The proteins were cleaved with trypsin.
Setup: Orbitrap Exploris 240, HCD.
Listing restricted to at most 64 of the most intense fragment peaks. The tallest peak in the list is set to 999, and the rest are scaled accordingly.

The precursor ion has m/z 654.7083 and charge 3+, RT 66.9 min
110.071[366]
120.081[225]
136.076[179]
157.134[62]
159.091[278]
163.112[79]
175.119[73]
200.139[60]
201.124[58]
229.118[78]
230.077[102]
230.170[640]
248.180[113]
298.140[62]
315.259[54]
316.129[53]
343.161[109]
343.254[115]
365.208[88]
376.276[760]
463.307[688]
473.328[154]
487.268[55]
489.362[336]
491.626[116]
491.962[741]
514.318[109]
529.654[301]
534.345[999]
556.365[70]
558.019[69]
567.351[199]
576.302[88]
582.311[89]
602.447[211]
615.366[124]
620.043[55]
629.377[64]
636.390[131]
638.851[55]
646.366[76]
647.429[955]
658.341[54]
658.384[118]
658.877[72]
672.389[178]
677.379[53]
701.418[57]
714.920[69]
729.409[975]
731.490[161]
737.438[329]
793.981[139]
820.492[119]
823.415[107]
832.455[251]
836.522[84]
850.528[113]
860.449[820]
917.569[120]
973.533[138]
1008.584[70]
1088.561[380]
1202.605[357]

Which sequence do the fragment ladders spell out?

The uncharged mass of the precursor at m/z 654.7083 (3+) is 1961.103 Da.

The y ladder begins at 19.018 (water plus a proton) and is read from the C-terminus:
y1 376.276: +357.258 = K(+229.16)
y2 463.307: +87.031 = S
y3 534.345: +71.038 = A
y4 647.429: +113.084 = L/I
From the last y ion to the whole peptide (MH+): 1314.68 = a gap that this step does not resolve

The b series goes from the N-terminus, and its starting value is a proton (1.007):
b1 343.254: +342.247 = L/I with the terminal +229.16
b3 514.318: +171.064 = a gap (could be G + N, in either order)
b4 615.366: +101.048 = T
b5 672.389: +57.023 = G
b6 729.409: +57.020 = G
b7 860.449: +131.040 = M
b8 973.533: +113.084 = L/I
b9 1088.561: +115.028 = D
b10 1202.605: +114.044 = N

Across the two ladders, b 1202.605 to the complement of y 647.429: 113.08 = L/I

Together the steps give [TMT6plex]-L<gap 171.064>TGGMLDNLLASK[TMT6plex], with each open stretch written as its mass. L = Leu or Ile.

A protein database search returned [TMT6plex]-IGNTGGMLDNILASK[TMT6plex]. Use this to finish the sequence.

171.064 Da is GN, whose residues add up to 171.064.
Its calculated mass is 1961.102 Da, and the precursor gives 1961.103.

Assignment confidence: 99%
Peaks accounted for:
ion	m/z
y1	376.28
y2	463.31
y3	534.35
y4	647.43
b1	343.25
b3	514.32
b4	615.37
b5	672.39
b6	729.41
b7	860.45
b8	973.53
b9	1088.56
b10	1202.61
a1	315.26
a6	701.42
a7	832.46
LD-CO internal	201.12
LD internal	229.12
DN internal	230.08
LDN internal	343.16
tag ion	230.17